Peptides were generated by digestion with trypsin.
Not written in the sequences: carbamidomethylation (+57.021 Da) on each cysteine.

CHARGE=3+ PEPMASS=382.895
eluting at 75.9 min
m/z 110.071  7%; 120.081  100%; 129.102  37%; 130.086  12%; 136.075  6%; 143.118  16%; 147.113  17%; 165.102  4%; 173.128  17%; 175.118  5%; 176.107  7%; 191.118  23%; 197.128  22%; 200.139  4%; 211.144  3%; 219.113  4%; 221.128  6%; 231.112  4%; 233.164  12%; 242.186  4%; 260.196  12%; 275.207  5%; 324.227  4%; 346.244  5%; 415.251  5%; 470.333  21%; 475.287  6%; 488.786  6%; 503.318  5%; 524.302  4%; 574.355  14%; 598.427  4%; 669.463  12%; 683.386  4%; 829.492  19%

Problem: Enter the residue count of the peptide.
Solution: 10 residues long.

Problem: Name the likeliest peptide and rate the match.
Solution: VAFCAKPILK, probability 0.99

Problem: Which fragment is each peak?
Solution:
* 120.081 = imm F
* 129.102 = y1-H2O
* 130.086 = y1-NH3
* 143.118 = a2
* 147.113 = y1
* 191.118 = int AF-CO
* 200.139 = int AK
* 211.144 = int PI
* 219.113 = int AF
* 242.186 = y2-H2O
* 260.196 = y2
* 324.227 = int PIL
* 415.251 = y7 2+
* 470.333 = y4
* 488.786 = y8 2+
* 524.302 = y9 2+
* 598.427 = y5
* 669.463 = y6
* 829.492 = y7

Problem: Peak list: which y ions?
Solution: y1, y2, y4, y5, y6, y7, y8 and y9.

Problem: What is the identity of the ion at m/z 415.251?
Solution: The peak at m/z 415.251 belongs to y7 2+, i.e. the last 7 residues (CAKPILK), charge 2+.